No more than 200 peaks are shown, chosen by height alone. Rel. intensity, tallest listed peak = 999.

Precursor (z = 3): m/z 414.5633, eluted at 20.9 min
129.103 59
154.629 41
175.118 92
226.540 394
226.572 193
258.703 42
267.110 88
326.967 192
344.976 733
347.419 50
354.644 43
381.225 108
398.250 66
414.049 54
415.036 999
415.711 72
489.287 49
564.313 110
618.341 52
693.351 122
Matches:
- QRLPEEWRK	very likely, 90%
Chemical formula: C55H88N18O15; Monoisotopic mass: 1240.6677 Da; Share of listed intensity explained: 9%; Bonds covered: 3 of 8; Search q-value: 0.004; Measured neutral mass: 1240.668 Da
Ions assigned: y(1)-18 = 129.103, b(3)-17 = 381.225, b(3) = 398.250, y(3) = 489.287, y(4) = 618.341

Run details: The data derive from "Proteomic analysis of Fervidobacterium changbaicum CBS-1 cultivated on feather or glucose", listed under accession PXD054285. The sample comes from Fervidobacterium changbaicum. Digestion protease: trypsin. Source instrument: Orbitrap Exploris 480.